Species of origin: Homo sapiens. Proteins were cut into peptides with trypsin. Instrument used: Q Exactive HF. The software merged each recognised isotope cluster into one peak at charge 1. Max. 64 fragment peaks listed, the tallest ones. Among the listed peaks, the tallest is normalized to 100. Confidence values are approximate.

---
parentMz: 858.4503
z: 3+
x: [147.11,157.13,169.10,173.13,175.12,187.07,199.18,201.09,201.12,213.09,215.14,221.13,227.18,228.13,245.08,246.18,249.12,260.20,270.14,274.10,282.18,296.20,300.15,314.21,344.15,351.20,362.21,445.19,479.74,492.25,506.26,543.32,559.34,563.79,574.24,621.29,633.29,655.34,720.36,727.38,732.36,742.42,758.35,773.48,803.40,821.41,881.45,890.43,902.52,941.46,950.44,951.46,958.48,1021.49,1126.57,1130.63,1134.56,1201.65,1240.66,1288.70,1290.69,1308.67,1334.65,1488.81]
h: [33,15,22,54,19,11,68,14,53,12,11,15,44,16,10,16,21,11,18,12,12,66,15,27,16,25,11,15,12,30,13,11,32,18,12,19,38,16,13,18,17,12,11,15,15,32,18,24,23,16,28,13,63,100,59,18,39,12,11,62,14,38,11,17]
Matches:
- KAETIQADTPALSLIAETVEDMVK [very high]
Mods: none
Chemical formula: C111H189N27O40S
Theoretical neutral mass: 2572.3306 Da
Precursor error: -0.6 ppm
Cleavages seen: 13 of 23
Protein: Mediator of RNA polymerase II transcription subunit 1 (MED1, Q15648)
Protein's organism: Homo sapiens
Measured neutral mass: 2572.329 Da
Order not fixed by the main ion series: K1-I5, Q6-A7, D8-T9, P10-A11, L12-L14, D21-M22
Assignments: y(1) at 147.11, y(2) at 246.18, internal TPA at 270.14, internal PAL at 282.18, internal LSL-H2O at 296.20, internal LSL at 314.21, internal VED at 344.15, internal TVED at 445.19, b(9)^2 at 479.74, y(4) at 492.25, b(5) at 543.32, b(11)^2 at 563.79, y(5) at 621.29, b(13)-NH3^2 at 655.34, y(6) at 720.36, b(7) at 742.42, y(7)-H2O at 803.40, y(7) at 821.41, b(9)-NH3 at 941.46, y(8) at 950.44, b(9) at 958.48, y(9) at 1021.49, b(11) at 1126.57, y(10) at 1134.56, b(13)-H2O at 1308.67